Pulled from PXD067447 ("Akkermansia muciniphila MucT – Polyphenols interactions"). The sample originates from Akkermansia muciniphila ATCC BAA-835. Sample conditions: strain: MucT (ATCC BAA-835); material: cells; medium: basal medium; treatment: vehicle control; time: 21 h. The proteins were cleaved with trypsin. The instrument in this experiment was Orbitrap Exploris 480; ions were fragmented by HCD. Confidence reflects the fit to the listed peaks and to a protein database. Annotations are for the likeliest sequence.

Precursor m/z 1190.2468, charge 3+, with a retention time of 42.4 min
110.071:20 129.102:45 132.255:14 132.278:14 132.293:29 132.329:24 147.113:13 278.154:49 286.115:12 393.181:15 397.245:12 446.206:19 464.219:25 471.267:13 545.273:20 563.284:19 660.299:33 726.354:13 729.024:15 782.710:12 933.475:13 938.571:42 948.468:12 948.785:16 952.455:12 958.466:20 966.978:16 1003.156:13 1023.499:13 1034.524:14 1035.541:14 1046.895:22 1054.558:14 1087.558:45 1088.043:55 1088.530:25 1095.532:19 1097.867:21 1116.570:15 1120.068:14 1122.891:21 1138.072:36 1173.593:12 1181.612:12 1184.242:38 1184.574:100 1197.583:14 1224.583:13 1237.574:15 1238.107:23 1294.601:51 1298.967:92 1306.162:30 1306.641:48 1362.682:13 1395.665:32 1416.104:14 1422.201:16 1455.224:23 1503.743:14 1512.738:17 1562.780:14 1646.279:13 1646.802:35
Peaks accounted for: 110.071 (immonium H), 129.102 (y1-H2O), 147.113 (y1), 278.154 (y2), 393.181 (y3), 446.206 (b4), 464.219 (y4), 545.273 (b5), 563.284 (y5), 660.299 (b6), 726.354 (y6), 952.455 (y17 2+), 958.466 (b9), 1023.499 (b18 2+), 1087.558 (b19 2+), 1095.532 (b10), 1122.891 (y30 3+), 1138.072 (b20 2+), 1184.242 (precursor-H2O 3+), 1184.574 (precursor-NH3 3+), 1224.583 (b11), 1294.601 (y12), 1306.641 (b23-H2O 2+), 1362.682 (y24 2+), 1395.665 (y13), 1422.201 (b26 2+), 1455.224 (y26 2+), 1503.743 (b27 2+), 1512.738 (y27 2+), 1646.279 (b30 2+)
Likeliest peptide: MAKDVDNALHEVIQTWGHKTPEEAAAYVADMK (confidence 0.99)
Modified residues: none
Elemental formula: C156H242N42O50S2
Precursor mass error: +1.7 ppm
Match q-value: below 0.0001
Organism: Akkermansia muciniphila
Precursor neutral mass: 3567.719 Da
Stretches of unproven order: M1-A2, K3-D4, N7-A8, V12-T15, W16-H18, P21-A26